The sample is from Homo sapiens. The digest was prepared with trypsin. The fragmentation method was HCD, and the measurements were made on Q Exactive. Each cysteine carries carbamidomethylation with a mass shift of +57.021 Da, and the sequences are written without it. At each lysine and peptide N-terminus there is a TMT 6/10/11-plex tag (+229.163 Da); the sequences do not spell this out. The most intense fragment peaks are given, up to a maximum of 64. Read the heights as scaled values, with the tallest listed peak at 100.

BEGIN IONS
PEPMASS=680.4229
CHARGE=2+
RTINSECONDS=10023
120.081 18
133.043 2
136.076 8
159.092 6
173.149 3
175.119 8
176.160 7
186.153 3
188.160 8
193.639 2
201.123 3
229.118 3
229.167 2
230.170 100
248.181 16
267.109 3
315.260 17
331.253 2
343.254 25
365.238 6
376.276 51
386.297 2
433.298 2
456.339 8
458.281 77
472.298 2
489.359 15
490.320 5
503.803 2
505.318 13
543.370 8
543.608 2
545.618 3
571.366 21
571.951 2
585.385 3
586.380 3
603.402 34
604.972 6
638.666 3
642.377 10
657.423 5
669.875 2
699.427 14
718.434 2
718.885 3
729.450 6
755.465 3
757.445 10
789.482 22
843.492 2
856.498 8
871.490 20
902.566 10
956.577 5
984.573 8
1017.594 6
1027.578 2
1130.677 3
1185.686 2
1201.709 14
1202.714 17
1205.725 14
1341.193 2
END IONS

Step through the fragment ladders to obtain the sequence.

The neutral mass calculated from the precursor m/z 680.4229 and charge 2+ is 1358.831 Da.

y-ion series, C-terminus onward, starting at 19.018 (water plus a proton):
y1 376.276: +357.258 = K(+229.16)
y2 489.359: +113.083 = L/I
y3 603.402: +114.043 = N
y4 789.482: +186.080 = W
y5 902.566: +113.084 = L/I
y6 1017.594: +115.028 = D
From the final y ion to the whole peptide (MH+): 342.24 = L/I with the terminal +229.16

Beginning at a proton (1.007), read the b ions from the N-terminus:
b1 343.254: +342.247 = L/I with the terminal +229.16
b2 458.281: +115.027 = D
b3 571.366: +113.085 = L/I
b4 757.445: +186.079 = W
b5 871.490: +114.045 = N
b6 984.573: +113.083 = L/I
Step from the final b ion to the whole peptide (MH+ - H2O): 357.25 = K(+229.16)

The spectrum is assigned to LDIWNIK, calculated mass 1358.833 Da. Note that the steps do not separate L from I.

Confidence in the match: 0.99
Interpreted peaks:
| m/z | ion |
|---|---|
| 376.276 | y1 +K |
| 489.359 | y2 +I |
| 603.402 | y3 +N |
| 789.482 | y4 +W |
| 902.566 | y5 +I |
| 1017.594 | y6 +D |
| 343.254 | b1 +L |
| 458.281 | b2 +D |
| 571.366 | b3 +I |
| 757.445 | b4 +W |
| 871.490 | b5 +N |
| 984.573 | b6 +I |
| 586.380 | y3-NH3 |
| 315.260 | a1 |
| 543.370 | a3 |
| 729.450 | a4 |
| 843.492 | a5 |
| 956.577 | a6 |
| 201.123 | DI-CO internal |
| 229.118 | DI internal |
| 159.092 | Imm-W |
| 230.170 | intact tag |